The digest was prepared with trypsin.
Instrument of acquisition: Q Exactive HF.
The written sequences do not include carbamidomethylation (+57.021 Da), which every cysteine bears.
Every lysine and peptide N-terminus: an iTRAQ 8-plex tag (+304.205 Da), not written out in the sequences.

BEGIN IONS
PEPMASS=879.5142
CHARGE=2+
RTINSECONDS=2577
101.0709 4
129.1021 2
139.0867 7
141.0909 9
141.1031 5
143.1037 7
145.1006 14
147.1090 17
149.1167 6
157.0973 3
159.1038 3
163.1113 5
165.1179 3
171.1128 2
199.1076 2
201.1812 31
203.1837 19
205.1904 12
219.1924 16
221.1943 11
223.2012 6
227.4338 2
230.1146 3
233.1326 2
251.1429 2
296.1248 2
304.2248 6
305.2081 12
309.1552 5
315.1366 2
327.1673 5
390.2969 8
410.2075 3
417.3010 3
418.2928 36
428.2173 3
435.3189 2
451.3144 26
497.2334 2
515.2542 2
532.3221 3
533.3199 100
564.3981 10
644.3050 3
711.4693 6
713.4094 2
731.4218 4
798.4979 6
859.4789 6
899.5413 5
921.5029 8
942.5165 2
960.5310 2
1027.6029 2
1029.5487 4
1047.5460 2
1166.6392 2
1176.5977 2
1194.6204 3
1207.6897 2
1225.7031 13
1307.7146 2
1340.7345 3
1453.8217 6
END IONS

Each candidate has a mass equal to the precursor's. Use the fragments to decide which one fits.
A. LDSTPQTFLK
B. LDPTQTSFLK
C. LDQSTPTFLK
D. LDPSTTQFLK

LDPTQTSFLK, option B.

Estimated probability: 0.99
Peaks accounted for:
451.3144: y1
564.3981: y2
711.4693: y3
798.4979: y4
899.5413: y5
1027.6029: y6
1225.7031: y8
1340.7345: y9
418.2928: b1
533.3199: b2
731.4218: b4
859.4789: b5
960.5310: b6
1047.5460: b7
1194.6204: b8
1307.7146: b9
1207.6897: y8-H2O
713.4094: b4-H2O
942.5165: b6-H2O
1029.5487: b7-H2O
1176.5977: b8-H2O
390.2969: a1
171.1128: internal-PT-CO
199.1076: internal-PT
309.1552: internal-PTQ-H2O
327.1673: internal-PTQ
101.0709: Imm-Q
305.2081: whole tag